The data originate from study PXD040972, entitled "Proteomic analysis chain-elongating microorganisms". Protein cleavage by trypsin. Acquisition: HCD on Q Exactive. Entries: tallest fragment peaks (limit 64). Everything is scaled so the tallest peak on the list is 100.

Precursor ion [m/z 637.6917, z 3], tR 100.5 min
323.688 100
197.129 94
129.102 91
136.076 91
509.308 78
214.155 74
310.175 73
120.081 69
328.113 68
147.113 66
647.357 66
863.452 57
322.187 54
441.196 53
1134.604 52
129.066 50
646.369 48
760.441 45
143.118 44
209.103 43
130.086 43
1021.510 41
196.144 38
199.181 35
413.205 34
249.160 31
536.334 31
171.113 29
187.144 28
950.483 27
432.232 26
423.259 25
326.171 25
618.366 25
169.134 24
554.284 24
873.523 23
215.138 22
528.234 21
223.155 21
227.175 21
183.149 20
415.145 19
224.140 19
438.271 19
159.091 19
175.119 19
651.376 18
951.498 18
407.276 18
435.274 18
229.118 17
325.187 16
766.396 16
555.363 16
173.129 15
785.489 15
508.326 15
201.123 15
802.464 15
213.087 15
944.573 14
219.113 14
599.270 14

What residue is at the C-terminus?
K, that is, lysine.

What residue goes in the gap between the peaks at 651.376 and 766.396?
The gap comes to 115.020. The residue that fits is aspartate (D), residue mass 115.027.

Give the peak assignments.
147.113 is y1, 310.175 is y2, 423.259 is y3, 651.376 is y5, 766.396 is y6, 863.452 is y7, 432.232 is y7^2, 950.483 is y8, 1021.510 is y9, 1134.604 is y10, 129.102 is y1-H2O, 130.086 is y1-NH3, 224.140 is b2-H2O, 325.187 is b3-H2O, 326.171 is b3-NH3, 438.271 is b4-H2O, 509.308 is b5-H2O, 646.369 is b6-H2O, 647.357 is b6-NH3, 323.688 is b6-H2O^2, 760.441 is b7-NH3, 873.523 is b8-NH3, 214.155 is a2, 187.144 is internal-IT-CO, 197.129 is internal-IT-H2O, 199.181 is internal-II-CO, 201.123 is internal-DI-CO, 209.103 is internal-AH, 213.087 is internal-PD, 215.138 is internal-IT, 227.175 is internal-II, 229.118 is internal-DI, 322.187 is internal-IAH, 328.113 is internal-PDD, 415.145 is internal-SPDD, 435.274 is internal-IAHI, 441.196 is internal-PDDI, 554.284 is internal-PDDII, 136.076 is Imm-Y

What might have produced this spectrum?
* QITIAHIIASPDDIIYK, probability 99%

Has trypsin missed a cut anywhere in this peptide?
No site was missed.

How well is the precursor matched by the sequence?
Referenced to the computed m/z of 637.6910, the error is +1.0 ppm.

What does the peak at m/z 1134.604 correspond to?
The peak at m/z 1134.604 belongs to y10, i.e. the last 10 residues (IASPDDIIYK), charge 1+.